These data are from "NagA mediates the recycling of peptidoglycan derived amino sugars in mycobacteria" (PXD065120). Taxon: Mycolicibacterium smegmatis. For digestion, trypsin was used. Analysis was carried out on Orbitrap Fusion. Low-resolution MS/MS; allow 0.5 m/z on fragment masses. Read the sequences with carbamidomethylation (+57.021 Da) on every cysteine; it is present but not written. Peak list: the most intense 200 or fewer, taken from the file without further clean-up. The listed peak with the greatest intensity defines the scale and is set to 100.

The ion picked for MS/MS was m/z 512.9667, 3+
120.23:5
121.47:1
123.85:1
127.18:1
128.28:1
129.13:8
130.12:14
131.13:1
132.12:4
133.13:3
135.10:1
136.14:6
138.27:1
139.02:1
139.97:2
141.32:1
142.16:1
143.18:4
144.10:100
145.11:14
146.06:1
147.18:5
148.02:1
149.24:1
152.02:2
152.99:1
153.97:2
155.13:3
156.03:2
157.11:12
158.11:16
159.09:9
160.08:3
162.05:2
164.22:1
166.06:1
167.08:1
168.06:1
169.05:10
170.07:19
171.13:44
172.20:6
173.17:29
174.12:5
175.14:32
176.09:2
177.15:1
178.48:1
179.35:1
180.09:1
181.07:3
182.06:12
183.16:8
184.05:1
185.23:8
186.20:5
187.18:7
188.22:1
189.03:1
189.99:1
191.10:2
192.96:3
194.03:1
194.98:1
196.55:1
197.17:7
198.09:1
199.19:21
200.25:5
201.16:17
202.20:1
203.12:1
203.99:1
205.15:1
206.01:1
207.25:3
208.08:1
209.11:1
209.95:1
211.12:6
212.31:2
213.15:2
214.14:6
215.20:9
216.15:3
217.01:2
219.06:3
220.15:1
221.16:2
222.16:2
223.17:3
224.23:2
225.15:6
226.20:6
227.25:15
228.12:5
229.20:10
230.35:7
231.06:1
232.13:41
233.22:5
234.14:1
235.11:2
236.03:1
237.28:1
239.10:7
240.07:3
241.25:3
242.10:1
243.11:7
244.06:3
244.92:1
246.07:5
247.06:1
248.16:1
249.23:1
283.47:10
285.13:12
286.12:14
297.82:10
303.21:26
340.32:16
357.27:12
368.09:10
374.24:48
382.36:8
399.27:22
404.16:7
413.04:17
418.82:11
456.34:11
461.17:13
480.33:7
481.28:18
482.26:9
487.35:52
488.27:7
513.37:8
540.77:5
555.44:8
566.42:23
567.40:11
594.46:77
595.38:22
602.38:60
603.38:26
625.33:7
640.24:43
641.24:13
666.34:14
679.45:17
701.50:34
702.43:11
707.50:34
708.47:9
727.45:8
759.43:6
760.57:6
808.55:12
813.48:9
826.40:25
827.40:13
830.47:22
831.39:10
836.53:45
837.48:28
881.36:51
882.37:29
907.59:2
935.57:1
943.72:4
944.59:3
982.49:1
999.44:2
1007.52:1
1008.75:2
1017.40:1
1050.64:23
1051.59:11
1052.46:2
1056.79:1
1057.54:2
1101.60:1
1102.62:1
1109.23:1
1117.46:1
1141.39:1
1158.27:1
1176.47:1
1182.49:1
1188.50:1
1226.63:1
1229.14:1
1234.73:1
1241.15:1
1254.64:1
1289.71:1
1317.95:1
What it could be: {"AGRPVLIEVDLAGAR": "almost certain"}
Modifications: none | Chemical formula: C67H117N21O20 | Calculated mass: 1535.8784 Da | Mass error: -0.1 ppm | Intensity explained: 41% | Bonds covered: 11 of 14 | From protein: Guanylate kinase (gmk, A0QWS9) | Residues: 109-123 | Taxon: Mycolicibacterium smegmatis | Precursor neutral mass: 1535.878 Da | Residues whose order the peaks leave open: A1-G2, R3-P4, G13-A14
Assigned peaks:
| m/z | ion |
|---|---|
| 175.14 | y1 |
| 303.21 | y3 |
| 374.24 | y4 |
| 487.35 | y5 |
| 602.38 | y6 |
| 701.50 | y7 |
| 830.47 | y8 |
| 129.13 | b2 |
| 382.36 | b4 |
| 481.28 | b5 |
| 241.25 | b5^2 |
| 594.46 | b6 |
| 297.82 | b6^2 |
| 707.50 | b7 |
| 836.53 | b8 |
| 418.82 | b8^2 |
| 1050.64 | b10 |
| 157.11 | y1-H2O |
| 158.11 | y1-NH3 |
| 229.20 | y2-NH3 |
| 357.27 | y4-NH3 |
| 813.48 | y8-NH3 |
| 566.42 | a6 |
| 285.13 | b3 or y3-H2O |
| 488.27 | y5 13C |
| 595.38 | b6 13C |
| 603.38 | y6 13C |
| 702.43 | y7 13C |
| 708.47 | b7 13C |
| 831.39 | y8 13C |
| 837.48 | b8 13C |
| 1051.59 | b10 13C |